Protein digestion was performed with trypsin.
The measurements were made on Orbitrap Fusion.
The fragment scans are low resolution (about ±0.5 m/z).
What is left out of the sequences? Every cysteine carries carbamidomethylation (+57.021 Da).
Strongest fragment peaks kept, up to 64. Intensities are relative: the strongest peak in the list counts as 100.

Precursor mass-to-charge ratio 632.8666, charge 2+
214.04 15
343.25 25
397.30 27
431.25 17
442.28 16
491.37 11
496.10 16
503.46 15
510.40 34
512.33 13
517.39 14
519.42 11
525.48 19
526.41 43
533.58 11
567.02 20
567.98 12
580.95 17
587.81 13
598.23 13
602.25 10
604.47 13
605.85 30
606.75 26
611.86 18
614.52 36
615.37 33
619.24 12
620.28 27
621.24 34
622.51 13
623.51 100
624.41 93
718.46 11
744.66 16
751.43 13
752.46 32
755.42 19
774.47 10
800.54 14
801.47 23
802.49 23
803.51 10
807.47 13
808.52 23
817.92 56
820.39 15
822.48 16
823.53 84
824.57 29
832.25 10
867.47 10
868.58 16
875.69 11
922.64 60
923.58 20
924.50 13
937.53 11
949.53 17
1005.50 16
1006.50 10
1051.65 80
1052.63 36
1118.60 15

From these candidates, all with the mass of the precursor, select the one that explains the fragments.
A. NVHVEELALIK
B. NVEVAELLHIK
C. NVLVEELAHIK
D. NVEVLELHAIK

Candidate B, NVEVAELLHIK. A count of matched b and y ions gives 7 for A, 16 for B, 9 for C and 11 for D.

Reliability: 0.99
Ions assigned: {"214.04": "b2", "343.25": "b3", "397.30": "y3", "442.28": "b4", "510.40": "y4", "526.41": "y9++", "623.51": "y5", "752.46": "y6", "755.42": "b7", "823.53": "y7", "824.57": "y7 iso1", "868.58": "b8", "922.64": "y8", "923.58": "y8 iso1", "1005.50": "b9", "1006.50": "b9 iso1", "1051.65": "y9", "1052.63": "y9 iso1", "1118.60": "b10"}